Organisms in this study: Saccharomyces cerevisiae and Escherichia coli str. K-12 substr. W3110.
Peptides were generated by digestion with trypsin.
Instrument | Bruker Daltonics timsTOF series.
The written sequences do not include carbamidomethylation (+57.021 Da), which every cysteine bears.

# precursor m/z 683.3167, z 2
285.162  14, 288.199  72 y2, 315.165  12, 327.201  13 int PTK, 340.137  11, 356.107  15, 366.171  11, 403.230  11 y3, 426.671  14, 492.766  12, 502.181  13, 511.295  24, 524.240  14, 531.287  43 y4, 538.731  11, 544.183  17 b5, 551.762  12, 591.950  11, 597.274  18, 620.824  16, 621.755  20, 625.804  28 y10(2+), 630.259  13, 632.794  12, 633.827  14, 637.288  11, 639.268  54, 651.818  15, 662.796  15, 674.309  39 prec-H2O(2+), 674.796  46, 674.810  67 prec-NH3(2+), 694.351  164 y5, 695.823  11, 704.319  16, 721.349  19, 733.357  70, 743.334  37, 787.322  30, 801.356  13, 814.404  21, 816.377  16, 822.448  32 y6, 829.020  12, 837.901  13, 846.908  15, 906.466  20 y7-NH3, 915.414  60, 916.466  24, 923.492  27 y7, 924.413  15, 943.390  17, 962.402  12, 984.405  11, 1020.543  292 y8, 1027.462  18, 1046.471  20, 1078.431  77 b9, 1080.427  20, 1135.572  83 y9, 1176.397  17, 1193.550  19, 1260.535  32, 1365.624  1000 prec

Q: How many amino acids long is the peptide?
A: 11 residues in total.

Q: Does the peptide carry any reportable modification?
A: The answer is no.

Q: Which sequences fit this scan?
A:
1. DDDPTKYQDLR (prob. 99%)

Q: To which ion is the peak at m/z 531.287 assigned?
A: What appears at m/z 531.287 is y4, namely the last 4 residues (QDLR), charge 1+.

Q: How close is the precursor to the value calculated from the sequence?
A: The computed m/z is 683.3177; the error is therefore -1.4 ppm.

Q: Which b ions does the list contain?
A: b5 and b9.

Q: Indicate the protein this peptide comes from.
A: L-cystine-binding protein TcyJ (tcyJ, P0AEM9, Escherichia coli), residues 177 to 187.